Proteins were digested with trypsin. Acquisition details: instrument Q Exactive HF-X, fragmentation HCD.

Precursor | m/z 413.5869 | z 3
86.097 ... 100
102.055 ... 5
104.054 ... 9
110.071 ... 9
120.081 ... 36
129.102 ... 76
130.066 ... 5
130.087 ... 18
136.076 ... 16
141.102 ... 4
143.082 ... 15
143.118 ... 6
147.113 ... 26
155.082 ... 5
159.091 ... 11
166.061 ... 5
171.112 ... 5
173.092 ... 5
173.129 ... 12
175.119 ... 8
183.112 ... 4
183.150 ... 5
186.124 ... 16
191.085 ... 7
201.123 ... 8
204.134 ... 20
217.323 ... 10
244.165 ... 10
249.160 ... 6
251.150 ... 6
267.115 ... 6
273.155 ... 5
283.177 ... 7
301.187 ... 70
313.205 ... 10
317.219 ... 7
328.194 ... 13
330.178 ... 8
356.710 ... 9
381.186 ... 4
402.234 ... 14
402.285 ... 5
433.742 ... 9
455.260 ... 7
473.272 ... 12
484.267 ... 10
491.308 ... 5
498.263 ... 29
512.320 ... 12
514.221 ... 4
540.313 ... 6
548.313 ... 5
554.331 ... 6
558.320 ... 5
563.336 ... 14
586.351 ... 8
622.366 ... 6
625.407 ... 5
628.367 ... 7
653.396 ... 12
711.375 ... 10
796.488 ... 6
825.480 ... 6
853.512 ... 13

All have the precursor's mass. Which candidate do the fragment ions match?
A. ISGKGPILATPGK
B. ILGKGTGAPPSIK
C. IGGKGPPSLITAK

Choice A, ISGKGPILATPGK. Matches (b and y ions) = 13 for A, 2 for B and 3 for C.

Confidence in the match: very strong
Fragment ions: y1 (147.113) | y2 (204.134) | y3 (301.187) | y4 (402.234) | y5 (473.272) | y6 (586.351) | y8 (796.488) | y9 (853.512) | y10(2+) (491.308) | y12(2+) (563.336) | b2 (201.123) | b6 (540.313) | b7 (653.396) | y1-18 (129.102) | y1-17 (130.087) | y2-18 (186.124) | y3-18 (283.177) | y5-18 (455.260) | y12-18(2+) (554.331) | b2-18 (183.112) | a2 (173.129) | a6 (512.320) | a7 (625.407) | int(GP) (155.082) | int(AT) (173.092) | int(SGK) (273.155) | int(SGKG) (330.178) | imm(L/I) (86.097)